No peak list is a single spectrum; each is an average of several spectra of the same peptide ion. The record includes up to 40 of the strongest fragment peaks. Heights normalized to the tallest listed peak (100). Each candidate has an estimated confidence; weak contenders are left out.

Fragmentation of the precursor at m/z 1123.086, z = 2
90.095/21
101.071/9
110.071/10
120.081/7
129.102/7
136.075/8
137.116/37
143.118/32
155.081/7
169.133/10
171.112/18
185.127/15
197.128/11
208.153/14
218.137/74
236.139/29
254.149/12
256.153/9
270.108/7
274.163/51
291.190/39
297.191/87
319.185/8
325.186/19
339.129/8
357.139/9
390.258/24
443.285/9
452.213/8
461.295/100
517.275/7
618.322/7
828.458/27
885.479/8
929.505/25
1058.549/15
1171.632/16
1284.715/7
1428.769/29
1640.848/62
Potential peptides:
1. GLMAK[+57.0215]PDGSIIETPITANFR[+57.0215] (prob. 0.25)
2. GLM[+57.0215]AKPDGSIIETPITANFR[+57.0215] (prob. 0.25)
3. GLMAKPDGSIIE[+57.0215]TPITANFR[+57.0215] (prob. 0.05)
The site of the modification is ambiguous.
Annotation (best match): b(2) = 171.11 | a(2) = 143.12 | a(3) = 274.16 | imm F = 120.08

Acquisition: Species: Escherichia coli. Fragment ions were generated by HCD.